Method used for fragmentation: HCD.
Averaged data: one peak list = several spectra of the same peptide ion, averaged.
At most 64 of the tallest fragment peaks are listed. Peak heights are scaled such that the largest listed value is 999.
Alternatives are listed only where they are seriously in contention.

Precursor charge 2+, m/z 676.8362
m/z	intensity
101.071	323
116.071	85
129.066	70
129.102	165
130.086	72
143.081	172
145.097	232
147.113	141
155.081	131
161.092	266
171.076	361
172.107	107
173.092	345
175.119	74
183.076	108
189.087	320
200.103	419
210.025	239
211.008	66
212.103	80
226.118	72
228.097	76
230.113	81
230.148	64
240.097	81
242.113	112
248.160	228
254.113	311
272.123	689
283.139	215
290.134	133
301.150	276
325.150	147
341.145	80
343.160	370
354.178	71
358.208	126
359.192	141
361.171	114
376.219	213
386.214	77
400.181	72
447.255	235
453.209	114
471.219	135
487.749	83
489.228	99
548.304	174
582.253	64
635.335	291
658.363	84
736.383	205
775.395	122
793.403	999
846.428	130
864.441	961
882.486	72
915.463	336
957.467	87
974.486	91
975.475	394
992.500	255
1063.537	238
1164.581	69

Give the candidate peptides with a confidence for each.
TSTAQAGTSTAQTK (prob. 0.99)

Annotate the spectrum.
y1: 147.113
y2: 248.160
y3: 376.219
y4: 447.255
y5: 548.304
y6: 635.335
y7: 736.383
y8: 793.403
y9: 864.441
y10: 992.500
y11: 1063.537
y12: 1164.581
b2: 189.087
b3: 290.134
b4: 361.171
b5: 489.228
y1-18: 129.102
y1-17: 130.086
y2-18: 230.148
y3-18: 358.208
y3-17: 359.192
y8-18: 775.395
y9-18: 846.428
y10-18: 974.486
y10-17: 975.475
y10-18^2+: 487.749
b2-18: 171.076
b3-18: 272.123
b4-18: 343.160
b5-18: 471.219
a2: 161.092
internal AG: 129.066
internal TA-28: 145.097
internal TA-18: 155.081
internal AQ-28: 172.107
internal TA: 173.092
internal AQ: 200.103
internal QT-18: 212.103
internal QT: 230.113
internal TAQ-18: 283.139
internal TAQ: 301.150
imm Q: 101.071